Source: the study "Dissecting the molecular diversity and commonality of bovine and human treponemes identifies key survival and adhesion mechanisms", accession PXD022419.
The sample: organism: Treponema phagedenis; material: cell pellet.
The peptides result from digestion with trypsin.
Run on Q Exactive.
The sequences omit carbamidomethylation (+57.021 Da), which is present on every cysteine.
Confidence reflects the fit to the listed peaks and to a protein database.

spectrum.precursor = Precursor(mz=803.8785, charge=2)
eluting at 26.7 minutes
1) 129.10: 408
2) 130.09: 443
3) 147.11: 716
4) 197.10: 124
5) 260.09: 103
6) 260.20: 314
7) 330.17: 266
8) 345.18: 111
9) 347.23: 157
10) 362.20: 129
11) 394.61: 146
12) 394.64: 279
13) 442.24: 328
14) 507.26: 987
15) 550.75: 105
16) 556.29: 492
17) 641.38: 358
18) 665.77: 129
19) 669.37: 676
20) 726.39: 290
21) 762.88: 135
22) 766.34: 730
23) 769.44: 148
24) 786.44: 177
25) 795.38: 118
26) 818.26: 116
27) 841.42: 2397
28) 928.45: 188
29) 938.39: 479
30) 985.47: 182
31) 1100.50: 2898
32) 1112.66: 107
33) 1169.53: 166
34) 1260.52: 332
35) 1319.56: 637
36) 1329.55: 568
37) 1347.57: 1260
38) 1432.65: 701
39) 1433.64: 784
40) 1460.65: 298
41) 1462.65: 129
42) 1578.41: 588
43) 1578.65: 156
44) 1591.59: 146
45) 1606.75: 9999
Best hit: GRVENIGDSGDCSIK [high, 99%]
Modifications: only the fixed ones
Formula: C63H107N21O26S
Theoretical neutral mass: 1605.7417 Da
Error: +0.5 ppm
Bond coverage: 11 of 14
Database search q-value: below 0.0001
Measured neutral mass: 1605.742 Da
Residues the ladder does not order: G1-E4
Annotation: y1 +K at 147.11; y2 +I at 260.20; y3 +S at 347.23; y4 +C at 507.26; y7 +SGD at 766.34; y9 +GD at 938.39; b4 at 442.24; b5 +N at 556.29; b6 +I at 669.37; b7 +G at 726.39; b8 +D at 841.42; b9 +S at 928.45; b10 +G at 985.47; b11 +D at 1100.50; b11^2+ at 550.75; b12 +C at 1260.52; b13 +S at 1347.57; b14 +I at 1460.65; y1-H2O at 129.10; y1-NH3 at 130.09; b2-NH3 at 197.10; b13-H2O at 1329.55; b13-NH3^2+ at 665.77; a6 at 641.38; a13 at 1319.56; a14 at 1432.65; precursor at 1606.75; internal GDS at 260.09; a14 13C at 1433.64